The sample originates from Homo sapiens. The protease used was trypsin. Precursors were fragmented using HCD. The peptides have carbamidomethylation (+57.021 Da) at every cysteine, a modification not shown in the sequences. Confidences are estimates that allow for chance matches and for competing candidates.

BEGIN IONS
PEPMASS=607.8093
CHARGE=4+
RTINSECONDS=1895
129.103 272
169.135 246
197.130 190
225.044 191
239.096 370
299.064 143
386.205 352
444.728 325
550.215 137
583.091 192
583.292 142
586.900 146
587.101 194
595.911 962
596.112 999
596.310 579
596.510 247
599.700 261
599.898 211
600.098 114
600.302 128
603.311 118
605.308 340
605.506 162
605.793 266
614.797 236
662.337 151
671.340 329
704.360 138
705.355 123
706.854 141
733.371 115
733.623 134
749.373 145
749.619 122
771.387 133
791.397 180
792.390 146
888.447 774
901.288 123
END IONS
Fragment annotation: 129.103 is y1-18, 386.205 is b4, 444.728 is y9(2+), 603.311 is y6, 605.793 is b13-18(2+), 614.797 is b13(2+), 662.337 is b14-18(2+), 671.340 is b14(2+), 704.360 is y7, 705.355 is y22(3+), 706.854 is b15(2+), 791.397 is y8, 888.447 is y9
Match: DAKAPASEKGDGTLAQPSTSSQGPK
Certainty: probable, 90%
Calculated mass: 2427.1878 Da
Precursor mass error: +8.4 ppm
Share of listed intensity explained: 33%
Bonds covered: 9 of 24
Source protein: Myosin light chain kinase 2, skeletal/cardiac muscle (MYLK2, Q9H1R3)
Location: 53-77
Measured neutral mass: 2427.208 Da
Stretches of unproven order: D1-K3, P5-T13, S20-K25